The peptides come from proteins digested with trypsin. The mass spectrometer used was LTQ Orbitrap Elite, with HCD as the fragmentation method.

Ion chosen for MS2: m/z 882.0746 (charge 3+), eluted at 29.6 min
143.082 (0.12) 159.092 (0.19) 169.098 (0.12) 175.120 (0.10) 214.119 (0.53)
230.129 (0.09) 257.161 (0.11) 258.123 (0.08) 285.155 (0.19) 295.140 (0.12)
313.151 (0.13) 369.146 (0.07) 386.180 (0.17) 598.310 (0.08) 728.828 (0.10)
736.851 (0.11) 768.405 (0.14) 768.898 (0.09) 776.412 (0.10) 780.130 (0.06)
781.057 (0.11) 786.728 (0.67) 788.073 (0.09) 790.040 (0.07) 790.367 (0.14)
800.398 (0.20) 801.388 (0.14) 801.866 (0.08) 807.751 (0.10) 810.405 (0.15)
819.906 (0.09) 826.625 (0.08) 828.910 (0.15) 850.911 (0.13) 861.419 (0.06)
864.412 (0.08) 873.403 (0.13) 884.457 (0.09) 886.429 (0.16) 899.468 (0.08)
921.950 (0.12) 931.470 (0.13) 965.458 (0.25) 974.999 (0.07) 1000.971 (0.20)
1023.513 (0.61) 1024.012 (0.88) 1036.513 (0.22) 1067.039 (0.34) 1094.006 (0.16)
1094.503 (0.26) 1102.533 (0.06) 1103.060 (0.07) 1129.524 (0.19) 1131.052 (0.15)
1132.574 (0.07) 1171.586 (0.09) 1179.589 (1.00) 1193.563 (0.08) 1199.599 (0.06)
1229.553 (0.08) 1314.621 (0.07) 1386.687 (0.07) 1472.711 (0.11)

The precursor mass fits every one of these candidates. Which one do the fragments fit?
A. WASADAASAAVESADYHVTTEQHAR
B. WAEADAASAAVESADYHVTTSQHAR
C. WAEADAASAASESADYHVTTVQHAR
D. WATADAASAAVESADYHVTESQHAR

B; WAEADAASAAVESADYHVTTSQHAR. Looking at matched b and y ions, we get 3 for A, 18 for B, 11 for C and 4 for D.

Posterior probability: 90%
Next best: WAQADAASAAVESADYHVTTSQHAR as its M+1 isotope [10%]
Assignments (best match):
159.092 imm W
175.120 y1
230.129 a2
258.123 b2
598.310 y5
736.851 y13++
800.398 y7
850.911 y15++
886.429 y16++
899.468 y8
921.950 y17++
965.458 y18++
1000.971 y19++
1036.513 y9
1094.006 y21++
1094.503 y21++ isotope
1129.524 y22++
1199.599 y10
1229.553 y24++
1314.621 y11
1472.711 y13